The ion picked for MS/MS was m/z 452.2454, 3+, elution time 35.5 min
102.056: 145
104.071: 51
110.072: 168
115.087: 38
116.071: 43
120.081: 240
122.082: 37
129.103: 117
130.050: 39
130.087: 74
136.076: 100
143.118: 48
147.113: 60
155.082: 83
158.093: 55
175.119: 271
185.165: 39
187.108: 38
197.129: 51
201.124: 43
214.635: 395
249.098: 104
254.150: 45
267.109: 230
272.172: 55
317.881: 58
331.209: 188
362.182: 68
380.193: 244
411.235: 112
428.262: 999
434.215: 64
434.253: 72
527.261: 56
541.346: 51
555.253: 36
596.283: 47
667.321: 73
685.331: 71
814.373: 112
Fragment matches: 175.119 y1 +R | 331.209 y3 +GV | 428.262 y4 +P | 214.635 y4++ | 541.346 y5 +I | 267.109 b2 +EH | 380.193 b3 +I | 527.261 b4 +F | 685.331 b6 +SA | 814.373 b7 +E | 158.093 y1-NH3 | 411.235 y4-NH3 | 249.098 b2-H2O | 362.182 b3-H2O | 596.283 b5-H2O | 667.321 b6-H2O | 102.056 a1 | 155.082 internal PG | 254.150 internal PGV | 110.072 imm(H) | 120.081 imm(F)
Sequence: EHIFSAEIPGVR (confidence 0.99)
Mods: none
Chemical formula: C61H95N17O18
Calculated monoisotopic mass: 1353.7041 Da
Precursor error: +7.6 ppm
Neutral mass: 1353.714 Da

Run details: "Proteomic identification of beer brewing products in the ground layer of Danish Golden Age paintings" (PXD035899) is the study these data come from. Conditions of this sample: material: painting ground layer (canvas). Cleavage enzyme: trypsin. The fragmentation method was HCD, and the measurements were made on Q Exactive HF.